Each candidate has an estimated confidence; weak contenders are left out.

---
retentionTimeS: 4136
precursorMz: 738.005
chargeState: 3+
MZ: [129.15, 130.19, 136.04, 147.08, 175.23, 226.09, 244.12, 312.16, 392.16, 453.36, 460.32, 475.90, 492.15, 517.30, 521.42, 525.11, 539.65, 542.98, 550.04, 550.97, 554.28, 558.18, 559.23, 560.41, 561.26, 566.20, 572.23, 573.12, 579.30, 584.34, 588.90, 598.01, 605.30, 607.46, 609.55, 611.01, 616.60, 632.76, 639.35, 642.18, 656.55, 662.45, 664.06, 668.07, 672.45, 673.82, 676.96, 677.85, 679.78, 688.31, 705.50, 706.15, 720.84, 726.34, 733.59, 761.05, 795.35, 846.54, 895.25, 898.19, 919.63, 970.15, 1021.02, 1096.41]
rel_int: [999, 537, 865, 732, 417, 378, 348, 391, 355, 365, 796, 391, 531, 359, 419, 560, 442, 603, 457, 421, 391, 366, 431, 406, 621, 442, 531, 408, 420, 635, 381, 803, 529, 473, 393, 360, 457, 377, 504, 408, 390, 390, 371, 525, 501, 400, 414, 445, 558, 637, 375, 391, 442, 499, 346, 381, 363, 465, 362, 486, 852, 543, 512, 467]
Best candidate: GDTTTYDRGEFHGVDTPTDK
Conf.: probable, 90%
Mods: none | Formula: C93H138N26O37 | Monoisotopic mass: 2210.9716 Da | Intensity explained: 17% | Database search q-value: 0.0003 | Organism: Saccharomyces cerevisiae | Order not shown by the fragments: G1-T3, T5-E10, F11-D15, P17-D19
Ion assignments:
ion	m/z
y1	147.08
y4	460.32
y5	561.26
y10 2+	559.23
y16 2+	919.63
y17 2+	970.15
b10	1096.41
immonium Y	136.04

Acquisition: organism=Saccharomyces cerevisiae. Protease for the digest: trypsin. Acquisition instrument: Orbitrap Fusion Lumos. Fragment tolerance: 0.5 m/z.